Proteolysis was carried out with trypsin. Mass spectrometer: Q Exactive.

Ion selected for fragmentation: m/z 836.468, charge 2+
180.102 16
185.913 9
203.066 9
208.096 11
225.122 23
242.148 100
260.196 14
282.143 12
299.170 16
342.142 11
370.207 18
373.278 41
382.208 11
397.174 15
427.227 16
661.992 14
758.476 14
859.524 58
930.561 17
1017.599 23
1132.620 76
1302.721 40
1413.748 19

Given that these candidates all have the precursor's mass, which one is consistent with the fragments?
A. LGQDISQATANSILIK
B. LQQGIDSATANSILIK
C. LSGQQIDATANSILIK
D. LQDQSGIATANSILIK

The answer is B.

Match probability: 99%
Peak assignments:
260.196	y2
373.278	y3
758.476	y7
859.524	y8
930.561	y9
1017.599	y10
1132.620	y11
1302.721	y13
242.148	b2
370.207	b3
427.227	b4
1413.748	y14-NH3
225.122	b2-NH3
203.066	DS internal
299.170	QGI internal